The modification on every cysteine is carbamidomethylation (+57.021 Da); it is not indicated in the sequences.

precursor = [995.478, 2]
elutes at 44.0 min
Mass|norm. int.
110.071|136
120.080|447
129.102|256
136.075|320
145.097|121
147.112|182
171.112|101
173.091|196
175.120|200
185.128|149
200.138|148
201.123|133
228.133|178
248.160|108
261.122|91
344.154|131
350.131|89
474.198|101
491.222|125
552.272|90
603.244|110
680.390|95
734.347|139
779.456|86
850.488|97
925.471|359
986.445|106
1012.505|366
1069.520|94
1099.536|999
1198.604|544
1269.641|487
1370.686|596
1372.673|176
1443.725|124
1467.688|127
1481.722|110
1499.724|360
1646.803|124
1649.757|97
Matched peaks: y1 +R 175.12, y4 +ETF 552.27, y7 +PYL 925.47, y8 +S 1012.51, y9 +S 1099.54, y10 +V 1198.60, y11 +A 1269.64, y12 +T 1370.69, y13 +E 1499.72, y14 +F 1646.80, b2 +TA 173.09, b4 +GN 344.15, b5 +F 491.22, y13-H2O 1481.72, b5-NH3 474.20, b6-NH3 603.24, a2 145.10, internal-AV 171.11, internal-PY 261.12, Imm-F 120.08, Imm-Y 136.08
Peptide call: TAGNFETAVSSPYLETFR 99%
Share of listed intensity explained: 70%; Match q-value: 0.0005; Peptide ends: one end was not made by the enzyme

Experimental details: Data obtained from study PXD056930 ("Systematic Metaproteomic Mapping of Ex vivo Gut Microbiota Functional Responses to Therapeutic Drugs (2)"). Experimental condition: organism: human gut metagenome; material: feces (ex vivo cultured gut microbiota). The digestion used trypsin. Fragmentation by HCD; spectra measured on Orbitrap Exploris 480.